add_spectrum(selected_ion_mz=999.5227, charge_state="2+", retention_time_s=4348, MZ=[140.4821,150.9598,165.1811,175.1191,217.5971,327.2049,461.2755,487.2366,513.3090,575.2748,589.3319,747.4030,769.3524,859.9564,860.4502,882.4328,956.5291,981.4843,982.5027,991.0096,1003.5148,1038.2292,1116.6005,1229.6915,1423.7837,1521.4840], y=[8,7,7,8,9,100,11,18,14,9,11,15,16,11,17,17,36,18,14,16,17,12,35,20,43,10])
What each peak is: [(1423.7837, "y14"), (1116.6005, "y11"), (1229.6915, "y12"), (1003.5148, "y10"), (882.4328, "b9"), (991.0096, "precursor-NH3^2+"), (769.3524, "b8"), (747.4030, "y8"), (589.3319, "y6"), (461.2755, "y4"), (575.2748, "b6")]
Candidates, best first: {"TGSTEVGHIIQQSAGASNLK": "strong, 90%"}
Modified residues: none; Elemental formula: C83H140N26O31; Theoretical neutral mass: 1997.0178 Da; Precursor error: +6.5 ppm; Explained intensity: 42%; Bonds covered: 7 of 19; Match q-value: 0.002; Taxon: Nematostella vectensis; Observed mass: 1997.031 Da; Order not shown by the fragments: T1-V6, G7-H8, S13-A14, G15-A16, S17-K20

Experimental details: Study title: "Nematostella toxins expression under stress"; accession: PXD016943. The material is from Nematostella vectensis. The study asks how abiotic stress affects venom (toxin) production in the sea anemone Nematostella vectensis from populations along a latitudinal cline. For proteomics, female polyps from a Massachusetts and a North Carolina population were exposed to a combined stress (heat, salinity, UV) or kept at control conditions, and their proteomes were compared by label-free quantification, with control and stress samples run in pairs and technical triplicates. Recorded for this sample: material: whole polyps (3 females pooled); strain: North Carolina population; treatment: control (20 °C, normal conditions). Digestion: trypsin. Which instrument and fragmentation? Q Exactive and HCD.